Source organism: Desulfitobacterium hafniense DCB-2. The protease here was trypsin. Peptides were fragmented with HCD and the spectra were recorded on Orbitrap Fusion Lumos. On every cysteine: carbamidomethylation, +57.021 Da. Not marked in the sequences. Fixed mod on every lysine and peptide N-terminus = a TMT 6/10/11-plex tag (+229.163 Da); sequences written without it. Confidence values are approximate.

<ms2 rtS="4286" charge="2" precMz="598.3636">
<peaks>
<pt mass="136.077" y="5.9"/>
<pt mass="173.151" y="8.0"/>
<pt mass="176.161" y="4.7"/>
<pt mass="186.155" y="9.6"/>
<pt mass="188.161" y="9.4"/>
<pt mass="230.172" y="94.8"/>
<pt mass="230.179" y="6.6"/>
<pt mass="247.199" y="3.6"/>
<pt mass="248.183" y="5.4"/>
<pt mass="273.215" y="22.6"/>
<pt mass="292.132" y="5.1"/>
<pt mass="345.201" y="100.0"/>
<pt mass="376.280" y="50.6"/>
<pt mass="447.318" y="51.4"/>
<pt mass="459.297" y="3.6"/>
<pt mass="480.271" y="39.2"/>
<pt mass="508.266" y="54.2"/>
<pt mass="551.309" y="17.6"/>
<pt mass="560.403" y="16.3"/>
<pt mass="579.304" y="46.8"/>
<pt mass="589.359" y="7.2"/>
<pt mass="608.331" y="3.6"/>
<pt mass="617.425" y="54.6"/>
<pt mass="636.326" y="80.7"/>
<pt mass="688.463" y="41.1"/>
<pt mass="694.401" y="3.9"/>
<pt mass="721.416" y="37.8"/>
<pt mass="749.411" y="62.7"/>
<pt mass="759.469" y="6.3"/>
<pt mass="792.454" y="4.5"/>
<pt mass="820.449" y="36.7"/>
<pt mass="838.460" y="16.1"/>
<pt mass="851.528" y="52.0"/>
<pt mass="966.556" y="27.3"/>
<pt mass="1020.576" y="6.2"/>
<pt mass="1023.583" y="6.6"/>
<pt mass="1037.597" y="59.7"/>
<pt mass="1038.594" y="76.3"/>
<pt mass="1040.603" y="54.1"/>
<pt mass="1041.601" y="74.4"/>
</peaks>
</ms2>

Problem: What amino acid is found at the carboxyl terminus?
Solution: It is lysine (K).

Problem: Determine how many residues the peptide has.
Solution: Residue count: 7.

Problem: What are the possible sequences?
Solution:
* DYAGLAK [0.99]

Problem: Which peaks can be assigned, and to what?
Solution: 136.077: immonium Y, 230.172: whole tag, 292.132: int(YAG), 345.201: b1, 376.280: y1, 447.318: y2, 480.271: a2, 508.266: b2, 551.309: a3, 560.403: y3, 579.304: b3, 589.359: precursor-H2O(2+), 608.331: a4, 617.425: y4, 636.326: b4, 688.463: y5, 721.416: a5, 749.411: b5, 792.454: a6, 820.449: b6, 851.528: y6

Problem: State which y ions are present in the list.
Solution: y1, y2, y3, y4, y5 and y6.

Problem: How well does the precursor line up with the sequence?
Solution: theoretical_mz=598.3580; error=+9.4 ppm.